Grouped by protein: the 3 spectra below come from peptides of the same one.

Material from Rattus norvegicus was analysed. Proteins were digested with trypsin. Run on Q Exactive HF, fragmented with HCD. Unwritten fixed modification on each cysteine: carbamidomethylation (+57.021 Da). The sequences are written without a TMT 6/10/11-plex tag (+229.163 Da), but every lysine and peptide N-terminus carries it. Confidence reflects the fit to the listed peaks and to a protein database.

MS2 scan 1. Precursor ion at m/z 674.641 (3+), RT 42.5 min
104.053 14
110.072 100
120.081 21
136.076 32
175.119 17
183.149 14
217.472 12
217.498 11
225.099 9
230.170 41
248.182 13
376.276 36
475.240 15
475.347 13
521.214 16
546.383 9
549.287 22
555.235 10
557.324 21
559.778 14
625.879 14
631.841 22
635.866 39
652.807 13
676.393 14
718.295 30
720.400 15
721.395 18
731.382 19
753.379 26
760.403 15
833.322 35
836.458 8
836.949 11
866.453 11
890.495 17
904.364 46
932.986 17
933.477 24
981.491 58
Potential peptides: {"DGFFGLDHADYYGCR": 0.99}
Interpreted peaks: 110.072 is imm H, 120.081 is imm F, 136.076 is imm Y, 175.119 is y1, 230.170 is tag ion, 521.214 is y8++, 549.287 is b3, 555.235 is y4, 559.778 is b8++, 652.807 is b10++, 718.295 is y5, 753.379 is b5, 833.322 is y6, 866.453 is b6, 904.364 is y7, 981.491 is b7

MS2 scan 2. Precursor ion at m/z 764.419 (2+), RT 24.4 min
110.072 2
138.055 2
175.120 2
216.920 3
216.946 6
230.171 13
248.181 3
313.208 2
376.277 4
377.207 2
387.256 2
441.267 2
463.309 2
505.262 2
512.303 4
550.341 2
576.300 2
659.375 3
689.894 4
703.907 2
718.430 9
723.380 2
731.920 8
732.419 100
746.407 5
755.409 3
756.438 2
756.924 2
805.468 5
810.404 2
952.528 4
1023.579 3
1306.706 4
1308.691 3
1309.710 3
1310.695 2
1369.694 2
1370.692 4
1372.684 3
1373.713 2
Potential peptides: {"M[Oxidation]QAFSPASSK": 0.99}
Interpreted peaks: 230.171 is tag ion, 376.277 is y1, 377.207 is b1, 441.267 is b2-CH4SO, 463.309 is y2, 505.262 is b2, 512.303 is b3-CH4SO, 550.341 is y3, 576.300 is b3, 659.375 is b4-CH4SO, 718.430 is y5, 723.380 is b4, 732.419 is parent-CH4SO++, 746.407 is b5-CH4SO, 755.409 is parent-H2O++, 805.468 is y6, 810.404 is b5, 952.528 is y7, 1023.579 is y8

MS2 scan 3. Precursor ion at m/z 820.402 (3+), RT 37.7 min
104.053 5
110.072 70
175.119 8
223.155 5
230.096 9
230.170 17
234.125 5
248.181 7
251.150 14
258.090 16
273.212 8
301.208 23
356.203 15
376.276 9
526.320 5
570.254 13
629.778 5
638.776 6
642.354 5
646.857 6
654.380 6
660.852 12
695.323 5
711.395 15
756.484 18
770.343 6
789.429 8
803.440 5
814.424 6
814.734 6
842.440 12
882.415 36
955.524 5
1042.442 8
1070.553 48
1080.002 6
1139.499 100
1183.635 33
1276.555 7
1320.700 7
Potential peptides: {"APQQGMIDLHPCPYSSLCR": 0.99}
Interpreted peaks: 104.053 is imm M, 110.072 is imm H, 175.119 is y1, 223.155 is int. LH-CO, 230.096 is int. PC-CO, 230.170 is tag ion, 251.150 is int. LH, 258.090 is int. PC, 273.212 is a1, 301.208 is b1, 526.320 is b3, 570.254 is y9++, 629.778 is y10-H2O++, 654.380 is b4, 660.852 is b10++, 695.323 is y11++, 711.395 is b5, 842.440 is b6, 882.415 is y7, 955.524 is b7, 1042.442 is y8, 1070.553 is b8, 1080.002 is y18++, 1139.499 is y9, 1183.635 is b9, 1276.555 is y10, 1320.700 is b10

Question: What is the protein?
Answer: Laminin subunit alpha-5 (Lama5, F1MAN8).